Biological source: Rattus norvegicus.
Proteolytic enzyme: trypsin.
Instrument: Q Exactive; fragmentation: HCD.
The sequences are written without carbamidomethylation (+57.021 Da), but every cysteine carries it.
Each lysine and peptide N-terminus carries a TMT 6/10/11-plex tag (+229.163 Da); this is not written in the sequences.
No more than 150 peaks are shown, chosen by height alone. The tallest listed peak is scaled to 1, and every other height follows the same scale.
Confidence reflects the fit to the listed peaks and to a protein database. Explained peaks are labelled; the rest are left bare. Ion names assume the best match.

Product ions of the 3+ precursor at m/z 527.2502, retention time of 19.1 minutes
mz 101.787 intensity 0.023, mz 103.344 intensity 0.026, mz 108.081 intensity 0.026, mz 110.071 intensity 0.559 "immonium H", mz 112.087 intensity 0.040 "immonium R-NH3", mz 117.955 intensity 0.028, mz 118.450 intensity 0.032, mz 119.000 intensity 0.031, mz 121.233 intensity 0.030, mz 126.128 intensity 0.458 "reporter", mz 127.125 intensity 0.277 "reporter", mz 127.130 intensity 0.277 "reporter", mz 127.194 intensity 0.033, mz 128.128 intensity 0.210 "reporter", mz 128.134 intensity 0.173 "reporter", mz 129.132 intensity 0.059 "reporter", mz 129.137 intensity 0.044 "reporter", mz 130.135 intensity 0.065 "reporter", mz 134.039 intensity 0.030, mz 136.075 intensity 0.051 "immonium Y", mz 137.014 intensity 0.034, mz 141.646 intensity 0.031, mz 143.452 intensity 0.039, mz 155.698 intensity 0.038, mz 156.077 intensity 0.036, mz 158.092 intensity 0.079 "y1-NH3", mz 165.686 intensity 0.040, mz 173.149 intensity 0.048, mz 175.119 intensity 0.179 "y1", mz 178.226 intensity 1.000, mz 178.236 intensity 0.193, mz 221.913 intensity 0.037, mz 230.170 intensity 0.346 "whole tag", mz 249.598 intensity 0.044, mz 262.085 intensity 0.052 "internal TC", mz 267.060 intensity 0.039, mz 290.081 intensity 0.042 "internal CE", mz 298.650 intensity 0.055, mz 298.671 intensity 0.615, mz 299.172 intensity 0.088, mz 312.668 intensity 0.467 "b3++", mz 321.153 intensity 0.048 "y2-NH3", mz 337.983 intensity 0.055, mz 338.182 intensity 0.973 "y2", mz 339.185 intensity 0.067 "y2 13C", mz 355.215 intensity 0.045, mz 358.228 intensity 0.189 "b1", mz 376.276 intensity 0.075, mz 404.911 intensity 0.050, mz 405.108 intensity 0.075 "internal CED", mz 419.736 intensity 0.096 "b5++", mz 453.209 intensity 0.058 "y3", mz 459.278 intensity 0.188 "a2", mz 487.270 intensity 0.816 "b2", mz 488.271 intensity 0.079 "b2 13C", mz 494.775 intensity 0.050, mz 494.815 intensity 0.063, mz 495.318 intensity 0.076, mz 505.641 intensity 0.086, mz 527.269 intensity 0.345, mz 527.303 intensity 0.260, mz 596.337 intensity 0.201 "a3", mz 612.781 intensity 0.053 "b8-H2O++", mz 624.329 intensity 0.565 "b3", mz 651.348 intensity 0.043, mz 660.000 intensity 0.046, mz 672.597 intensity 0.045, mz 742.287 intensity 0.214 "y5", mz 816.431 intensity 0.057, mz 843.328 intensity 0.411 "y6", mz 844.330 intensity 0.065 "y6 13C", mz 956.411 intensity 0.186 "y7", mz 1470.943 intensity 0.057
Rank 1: QEHLTCEDYR
How sure: near certain
Mods: only the fixed ones
Elemental formula: C63[13C]4H103N18[15N]O23S
Monoisotopic mass: 1578.7299 Da
Mass error: -0.7 ppm
Intensity explained: 66%